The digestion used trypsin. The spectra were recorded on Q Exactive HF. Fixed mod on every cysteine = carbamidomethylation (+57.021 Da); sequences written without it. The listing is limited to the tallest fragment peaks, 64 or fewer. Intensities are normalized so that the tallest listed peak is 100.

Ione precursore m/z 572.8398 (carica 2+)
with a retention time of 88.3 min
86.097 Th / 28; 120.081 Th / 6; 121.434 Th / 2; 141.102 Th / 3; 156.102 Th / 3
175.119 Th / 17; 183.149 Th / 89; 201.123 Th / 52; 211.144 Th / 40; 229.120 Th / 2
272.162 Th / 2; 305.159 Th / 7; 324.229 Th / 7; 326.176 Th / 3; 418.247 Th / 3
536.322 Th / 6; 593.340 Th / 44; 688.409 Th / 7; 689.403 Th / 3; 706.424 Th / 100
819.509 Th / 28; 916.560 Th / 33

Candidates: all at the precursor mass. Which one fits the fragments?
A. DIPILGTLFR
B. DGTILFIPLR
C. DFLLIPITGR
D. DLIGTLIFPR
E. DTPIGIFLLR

The answer is A.

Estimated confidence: 0.99
Peak assignments: [(86.097, "imm L/I"), (120.081, "imm F"), (175.119, "y1"), (183.149, "internal IP-CO"), (201.123, "a2"), (211.144, "internal IP"), (229.120, "b2"), (272.162, "internal LGT"), (305.159, "y2-NH3"), (324.229, "internal IPI"), (326.176, "b3"), (418.247, "y3-NH3"), (536.322, "y4"), (593.340, "y5"), (688.409, "y6-H2O"), (689.403, "y6-NH3"), (706.424, "y6"), (819.509, "y7"), (916.560, "y8")]